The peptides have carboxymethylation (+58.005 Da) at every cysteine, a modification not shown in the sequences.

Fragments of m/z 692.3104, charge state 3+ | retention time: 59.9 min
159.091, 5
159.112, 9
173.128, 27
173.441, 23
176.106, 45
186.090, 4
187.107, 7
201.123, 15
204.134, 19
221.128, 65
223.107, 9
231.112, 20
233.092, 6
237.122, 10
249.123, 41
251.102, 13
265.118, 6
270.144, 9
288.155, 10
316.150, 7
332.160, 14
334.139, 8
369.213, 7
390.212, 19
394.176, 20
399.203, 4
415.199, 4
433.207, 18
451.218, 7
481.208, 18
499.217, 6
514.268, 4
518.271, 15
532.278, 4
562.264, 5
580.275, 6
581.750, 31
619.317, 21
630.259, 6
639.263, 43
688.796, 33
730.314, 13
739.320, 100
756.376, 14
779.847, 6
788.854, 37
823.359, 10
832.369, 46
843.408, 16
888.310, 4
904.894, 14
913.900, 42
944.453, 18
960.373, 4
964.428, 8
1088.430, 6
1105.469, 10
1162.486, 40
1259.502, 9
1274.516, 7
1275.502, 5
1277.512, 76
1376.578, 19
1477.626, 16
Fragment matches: [(739.320, "y14²⁺"), (1277.512, "y12"), (221.128, "a2"), (832.369, "y16²⁺"), (639.263, "y12²⁺"), (913.900, "y17²⁺"), (249.123, "b2"), (1162.486, "y11"), (788.854, "y15²⁺"), (688.796, "y13²⁺"), (581.750, "y11²⁺"), (173.128, "int(VT-CO)"), (619.317, "y6"), (394.176, "b3-H2O"), (231.112, "b2-H2O"), (204.134, "y2"), (390.212, "y3"), (1376.578, "y13"), (481.208, "b4-H2O"), (944.453, "y9"), (1477.626, "y14"), (843.408, "y8"), (518.271, "y5"), (201.123, "int(VT)"), (756.376, "y7"), (904.894, "y17-H2O²⁺"), (251.102, "int(YS)"), (730.314, "y14-H2O²⁺"), (237.122, "int(TY-CO)"), (823.359, "y16-H2O²⁺"), (288.155, "int(SVT)"), (1105.469, "y10"), (270.144, "int(SVT-H2O)"), (223.107, "int(YS-CO)"), (1259.502, "y12-H2O"), (964.428, "y18²⁺"), (451.218, "int(TYSV)"), (316.150, "int(TVD)"), (187.107, "y2-NH3"), (580.275, "b5-H2O"), (233.092, "int(YS-H2O)"), (779.847, "y15-H2O²⁺"), (265.118, "int(TY)"), (499.217, "b4"), (630.259, "y12-H2O²⁺"), (159.091, "W immonium")]
Potential peptides:
- FTYSVTVDGCTSHTGAWGK (99%)
Formula: C91H131N23O31S
Error: -0.4 ppm
Intensity explained: 85%
Bonds covered: 16 of 18
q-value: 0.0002
Protein's organism: Homo sapiens
Residues the ladder does not order: G15-A16, G18-K19

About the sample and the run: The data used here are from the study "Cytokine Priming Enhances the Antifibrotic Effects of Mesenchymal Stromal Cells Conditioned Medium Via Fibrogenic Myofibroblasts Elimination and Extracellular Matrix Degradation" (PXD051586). The material is from Homo sapiens. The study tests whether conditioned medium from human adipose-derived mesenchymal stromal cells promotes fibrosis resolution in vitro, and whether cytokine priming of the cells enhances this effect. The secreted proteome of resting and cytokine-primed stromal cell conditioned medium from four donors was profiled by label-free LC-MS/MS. Recorded for this sample: strain: adipose-derived mesenchymal stromal cells; material: conditioned medium; treatment: none (resting); extract: proteins retained on 3 kDa filter. Peptides were generated by digestion with trypsin. These spectra were measured on Orbitrap Fusion.